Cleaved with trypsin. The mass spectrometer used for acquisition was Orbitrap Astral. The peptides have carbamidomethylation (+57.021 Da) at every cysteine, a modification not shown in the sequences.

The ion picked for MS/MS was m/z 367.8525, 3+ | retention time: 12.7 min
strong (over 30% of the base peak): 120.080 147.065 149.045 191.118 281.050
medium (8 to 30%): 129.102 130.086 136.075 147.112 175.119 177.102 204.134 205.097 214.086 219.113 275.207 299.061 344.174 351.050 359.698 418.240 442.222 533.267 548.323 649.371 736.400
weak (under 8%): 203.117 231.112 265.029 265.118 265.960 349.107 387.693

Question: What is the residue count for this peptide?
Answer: A total of 9 residues.

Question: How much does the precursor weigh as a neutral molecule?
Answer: Taking the proton mass 1.00728 off the m/z and then multiplying by 3 gives 1100.536 Da.

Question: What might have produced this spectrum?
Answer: AFM(+15.99)STCLKK
Match confidence: 99%

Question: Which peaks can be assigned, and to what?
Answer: 120.080 [immonium F] | 191.118 [a2] | 129.102 [y1-H2O] | 147.112 [y1] | 736.400 [y6] | 130.086 [y1-NH3] | 442.222 [y7(2+)] | 359.698 [y6-H2O(2+)] | 649.371 [y5] | 344.174 [y8(3+)] | 219.113 [b2] | 275.207 [y2] | 548.323 [y4]